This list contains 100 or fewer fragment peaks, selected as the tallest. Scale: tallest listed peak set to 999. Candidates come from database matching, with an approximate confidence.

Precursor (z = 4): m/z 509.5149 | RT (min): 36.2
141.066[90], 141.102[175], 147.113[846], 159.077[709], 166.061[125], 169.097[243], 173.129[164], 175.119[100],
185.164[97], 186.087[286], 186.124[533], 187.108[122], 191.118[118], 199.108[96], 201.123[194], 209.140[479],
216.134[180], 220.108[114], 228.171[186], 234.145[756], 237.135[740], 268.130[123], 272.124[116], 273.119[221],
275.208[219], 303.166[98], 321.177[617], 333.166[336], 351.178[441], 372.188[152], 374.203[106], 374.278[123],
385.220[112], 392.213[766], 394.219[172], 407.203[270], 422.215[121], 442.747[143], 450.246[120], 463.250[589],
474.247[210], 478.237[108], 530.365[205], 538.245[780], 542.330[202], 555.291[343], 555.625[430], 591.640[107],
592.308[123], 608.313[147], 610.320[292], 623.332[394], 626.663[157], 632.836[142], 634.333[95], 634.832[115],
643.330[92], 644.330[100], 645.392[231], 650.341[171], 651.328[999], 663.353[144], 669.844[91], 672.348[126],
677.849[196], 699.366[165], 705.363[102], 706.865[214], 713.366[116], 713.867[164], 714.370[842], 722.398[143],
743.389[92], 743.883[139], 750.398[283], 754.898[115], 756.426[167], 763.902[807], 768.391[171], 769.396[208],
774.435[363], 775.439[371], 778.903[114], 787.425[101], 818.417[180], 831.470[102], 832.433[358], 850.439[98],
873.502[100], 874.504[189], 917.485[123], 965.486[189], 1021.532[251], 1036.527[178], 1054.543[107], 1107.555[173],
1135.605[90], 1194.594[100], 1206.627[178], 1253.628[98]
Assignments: 147.113 = y1; 234.145 = y2; 321.177 = y3; 392.213 = y4; 463.250 = y5; 610.320 = y6; 768.391 = y8; 1021.532 = y11; 632.836 = y13++; 714.370 = y14++; 763.902 = y15++; 832.433 = y16++; 555.291 = y16+++; 159.077 = b2; 273.119 = b3; 372.188 = b4; 608.313 = b6; 634.333 = b12++; 677.849 = b13++; 713.366 = b14++; 216.134 = y2-H2O; 303.166 = y3-H2O; 374.203 = y4-H2O; 592.308 = y6-H2O; 663.353 = y7-H2O; 850.439 = y9-NH3; 705.363 = y14-H2O++; 754.898 = y15-H2O++; 141.066 = b2-H2O; 351.178 = internal NVH; 422.215 = internal ANVH; 450.246 = internal NVHV; 555.625 = y16+++ isotope; 634.832 = b12++ isotope; 713.867 = b14++ isotope
Top hit: SANVHVYSRPGVSAFAASSK, 99%
Formula: C89H139N27O28 | Mass error: +1.1 ppm | Matched intensity: 45% | Backbone bonds with an ion: 15 of 19 | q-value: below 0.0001 | Observed mass: 2034.030 Da
Another precursor seems to contribute: RYSMLVEDGVVKK [z=3] - 275.208 = y2; 374.278 = y3; 407.203 = b3; 530.365 = y5; 538.245 = b4; 645.392 = y6; 651.328 = b5; 750.398 = b6; 774.435 = y7; 873.502 = y8

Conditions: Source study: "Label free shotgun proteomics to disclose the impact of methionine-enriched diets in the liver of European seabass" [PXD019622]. The sample was taken from Dicentrarchus labrax. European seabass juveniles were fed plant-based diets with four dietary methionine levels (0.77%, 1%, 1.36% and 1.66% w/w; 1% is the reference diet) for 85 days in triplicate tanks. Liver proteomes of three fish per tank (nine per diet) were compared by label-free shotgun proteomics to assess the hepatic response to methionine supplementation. Sample details: material: liver; time: 85 days of feeding. Protease for the digest: trypsin. Recorded on Q Exactive.